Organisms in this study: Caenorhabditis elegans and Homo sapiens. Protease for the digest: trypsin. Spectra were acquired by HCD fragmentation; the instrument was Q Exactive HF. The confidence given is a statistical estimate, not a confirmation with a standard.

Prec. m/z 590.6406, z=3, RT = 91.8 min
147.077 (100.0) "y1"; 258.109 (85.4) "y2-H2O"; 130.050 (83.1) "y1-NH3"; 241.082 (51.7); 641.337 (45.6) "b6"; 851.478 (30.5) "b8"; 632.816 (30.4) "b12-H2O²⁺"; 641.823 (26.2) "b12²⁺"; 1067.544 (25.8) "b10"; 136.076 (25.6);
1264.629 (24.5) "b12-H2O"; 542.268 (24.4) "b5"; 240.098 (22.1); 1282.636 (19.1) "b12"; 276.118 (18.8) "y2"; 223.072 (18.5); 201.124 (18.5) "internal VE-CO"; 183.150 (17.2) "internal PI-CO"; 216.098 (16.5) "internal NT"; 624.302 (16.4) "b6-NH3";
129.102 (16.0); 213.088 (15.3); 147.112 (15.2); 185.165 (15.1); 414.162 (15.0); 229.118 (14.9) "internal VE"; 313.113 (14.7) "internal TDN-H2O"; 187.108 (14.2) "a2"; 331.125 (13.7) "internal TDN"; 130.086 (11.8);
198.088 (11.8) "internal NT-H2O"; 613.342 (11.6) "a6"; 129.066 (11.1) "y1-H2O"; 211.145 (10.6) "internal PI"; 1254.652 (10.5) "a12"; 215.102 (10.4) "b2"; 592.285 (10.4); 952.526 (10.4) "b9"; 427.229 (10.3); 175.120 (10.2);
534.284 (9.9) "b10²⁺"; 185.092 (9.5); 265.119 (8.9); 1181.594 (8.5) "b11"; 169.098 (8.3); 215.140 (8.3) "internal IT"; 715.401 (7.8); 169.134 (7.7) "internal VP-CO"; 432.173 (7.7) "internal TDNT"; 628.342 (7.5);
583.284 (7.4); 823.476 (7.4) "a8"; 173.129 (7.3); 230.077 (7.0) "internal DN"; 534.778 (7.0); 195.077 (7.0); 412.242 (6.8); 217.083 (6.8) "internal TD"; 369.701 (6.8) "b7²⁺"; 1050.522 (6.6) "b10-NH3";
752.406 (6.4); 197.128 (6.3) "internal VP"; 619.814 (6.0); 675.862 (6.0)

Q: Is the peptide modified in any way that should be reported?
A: No modifications to list.

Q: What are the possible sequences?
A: VDGNRVPITDNTIVEQ
Conf.: 0.99

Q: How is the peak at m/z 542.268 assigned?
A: The ion b5 gives the peak at m/z 542.268; it corresponds to the first 5 residues (VDGNR), charge 1+.

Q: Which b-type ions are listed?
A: b2, b5, b6, b7, b8, b9, b10, b11 and b12.

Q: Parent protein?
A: Large ribosomal subunit protein uL30 (rpl-7, O01802, Caenorhabditis elegans), residues 158 to 173.

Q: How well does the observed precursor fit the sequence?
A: The calculated m/z equals 590.6391; accordingly, the error equals +2.5 ppm.